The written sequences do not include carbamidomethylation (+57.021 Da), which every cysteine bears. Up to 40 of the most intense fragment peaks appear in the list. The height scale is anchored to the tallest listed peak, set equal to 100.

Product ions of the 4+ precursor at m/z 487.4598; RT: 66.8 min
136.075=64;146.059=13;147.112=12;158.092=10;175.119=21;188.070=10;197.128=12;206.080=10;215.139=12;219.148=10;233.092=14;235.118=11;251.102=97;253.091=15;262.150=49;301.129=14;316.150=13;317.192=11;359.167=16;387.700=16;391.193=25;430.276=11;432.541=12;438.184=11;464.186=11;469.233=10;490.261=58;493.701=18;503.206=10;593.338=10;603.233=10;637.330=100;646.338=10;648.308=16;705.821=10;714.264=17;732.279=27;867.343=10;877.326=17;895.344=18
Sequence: DYEEDSRDYHFVESR
Est. probability: 99%
PTMs: none | Elemental formula: C83H115N23O32 | Precursor error: +1.2 ppm | Share of listed intensity explained: 68% | Backbone bonds with an ion: 10 of 14 | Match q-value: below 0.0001 | Protein match: DLG1 (MEDL_20733, A0A8S3RHZ5) | Taxon: Mytilus edulis | Measured neutral mass: 1945.810 Da | Stretches of unproven order: D1-E4, S6-R7
Assigned peaks: y1 175.12 | y2 262.15 | y3 391.19 | y4 490.26 | y5 637.33 | y6(2+) 387.70 | y7(2+) 469.23 | y10(2+) 648.31 | y10(3+) 432.54 | y11(2+) 705.82 | b7 895.34 | y1-NH3 158.09 | b7-H2O 877.33 | a2 251.10 | a7 867.34 | int YH 301.13 | int VES 316.15 | int DSR 359.17 | immonium Y 136.08

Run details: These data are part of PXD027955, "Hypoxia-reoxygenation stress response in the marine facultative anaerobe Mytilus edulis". The analysed material came from Mytilus edulis. Digestive gland mitochondria; Pro-Q Diamond phosphoprotein enrichment; short SDS-PAGE, in-gel reduction, alkylation, trypsin digestion, StageTip cleanup; nano-LC reversed phase ESI-MS/MS on Q Exactive Plus, label-free. Conditions of this sample: material: digestive gland mitochondria; extract: phosphoprotein enrichment; treatment: normoxic control. enzyme=trypsin.